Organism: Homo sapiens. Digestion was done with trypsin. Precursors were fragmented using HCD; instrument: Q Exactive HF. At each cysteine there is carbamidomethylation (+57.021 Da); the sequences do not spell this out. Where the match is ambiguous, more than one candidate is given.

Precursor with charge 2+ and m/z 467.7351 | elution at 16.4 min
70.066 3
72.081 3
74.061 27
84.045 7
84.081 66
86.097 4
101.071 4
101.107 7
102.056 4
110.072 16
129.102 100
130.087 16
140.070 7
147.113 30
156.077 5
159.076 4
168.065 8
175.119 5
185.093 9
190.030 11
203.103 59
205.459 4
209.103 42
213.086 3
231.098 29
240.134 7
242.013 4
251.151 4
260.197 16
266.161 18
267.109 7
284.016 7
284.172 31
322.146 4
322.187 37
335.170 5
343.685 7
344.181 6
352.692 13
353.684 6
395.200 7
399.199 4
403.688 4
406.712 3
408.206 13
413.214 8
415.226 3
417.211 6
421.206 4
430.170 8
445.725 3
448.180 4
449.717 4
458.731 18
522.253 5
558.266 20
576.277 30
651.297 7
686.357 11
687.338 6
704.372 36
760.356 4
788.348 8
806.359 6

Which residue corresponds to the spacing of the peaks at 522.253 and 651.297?
Delta = 129.044; match: glutamate (E) (residue mass 129.043).

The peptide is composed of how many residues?
Residues: 7.

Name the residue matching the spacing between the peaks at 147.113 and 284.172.
Delta = 137.059; match: histidine (H) (residue mass 137.059).

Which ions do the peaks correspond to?
a1 (74.061) | Imm-E-H2O (84.045) | Imm-K-NH3 (84.081) | Imm-K (101.107) | Imm-E (102.056) | Imm-H (110.072) | y1-H2O (129.102) | y1-NH3 (130.087) | y1 (147.113) | a2 (203.103) | b2-H2O (213.086) | b2 (231.098) | y2-H2O (266.161) | int(EH) (267.109) | y2 (284.172) | y5-H2O++ (343.685) | y5++ (352.692) | y3-H2O (395.200) | y6-H2O++ (408.206) | y3 (413.214) | y6++ (417.211) | int(EKY) (421.206) | int(YEH) (430.170) | precursor-H2O++ (458.731) | b4 (522.253) | y4-H2O (558.266) | y4 (576.277) | b5 (651.297) | y5-H2O (686.357) | y5 (704.372)

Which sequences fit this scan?
TEKYEHK (0.99)